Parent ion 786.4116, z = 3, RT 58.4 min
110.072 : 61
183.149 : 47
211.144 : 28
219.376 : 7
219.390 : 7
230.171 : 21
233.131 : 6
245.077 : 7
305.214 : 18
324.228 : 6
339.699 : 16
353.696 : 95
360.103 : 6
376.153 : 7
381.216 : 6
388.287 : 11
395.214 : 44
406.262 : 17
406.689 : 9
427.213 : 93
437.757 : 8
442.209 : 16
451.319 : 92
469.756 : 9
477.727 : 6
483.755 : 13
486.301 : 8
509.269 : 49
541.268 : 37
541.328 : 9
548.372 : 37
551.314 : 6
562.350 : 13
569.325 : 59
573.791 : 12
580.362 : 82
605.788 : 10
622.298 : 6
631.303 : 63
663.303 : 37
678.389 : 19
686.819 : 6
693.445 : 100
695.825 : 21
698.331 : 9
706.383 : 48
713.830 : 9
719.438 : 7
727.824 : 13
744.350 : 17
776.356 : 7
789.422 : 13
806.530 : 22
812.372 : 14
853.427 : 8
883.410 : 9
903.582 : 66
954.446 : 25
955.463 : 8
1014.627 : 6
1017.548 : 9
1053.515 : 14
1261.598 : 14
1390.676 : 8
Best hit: [TMTpro]-TYHM[Oxidation]IDEDEPILEK[TMTpro]
How sure: near certain
Modified residues: a TMTpro tag on the N-terminus, oxidation on M4 and a TMTpro tag on K14
Theoretical neutral mass: 2356.2118 Da
Error: +0.5 ppm
Backbone bonds with an ion: 13 of 13
Neutral mass: 2356.213 Da
Order not shown by the fragments: none
Fragment annotation: H immonium at 110.072; internal PI-CO at 183.149; internal PI at 211.144; internal DE at 245.077; tag ion at 305.214; internal PIL at 324.228; b3++ at 353.696; internal DED at 360.103; internal M[Oxidation]ID at 376.153; b1 at 406.262; b4++ at 427.213; y1 at 451.319; b5++ at 483.755; b6++ at 541.268; a2 at 541.328; b2-H2O at 551.314; y2-H2O at 562.350; b2 at 569.325; y2 at 580.362; b7++ at 605.788; b8++ at 663.303; a3 at 678.389; y3 at 693.445; b3 at 706.383; b9++ at 727.824; b10++ at 776.356; b4-CH4SO at 789.422; y4 at 806.530; y5 at 903.582; b8-CH4SO at 1261.598
Probable co-eluting peptide: [TMTpro]-YDDNAAVVIDQEGNPK[TMTpro], charge 3, m/z 786.08; its peaks: y2 at 548.372; b3 at 698.331; y4 at 719.438; b4 at 812.372; b5 at 883.410; b6 at 954.446; b7 at 1053.515

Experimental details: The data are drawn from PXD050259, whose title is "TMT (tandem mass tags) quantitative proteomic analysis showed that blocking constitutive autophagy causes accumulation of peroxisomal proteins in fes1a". Material from Arabidopsis thaliana was analysed. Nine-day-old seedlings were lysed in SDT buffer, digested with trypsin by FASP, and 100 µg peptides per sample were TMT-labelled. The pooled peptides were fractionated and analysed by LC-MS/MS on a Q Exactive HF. Recorded for this sample: material: seedlings; medium: MS solid medium. Protease used: trypsin. Spectra were recorded on Q Exactive HF using HCD fragmentation.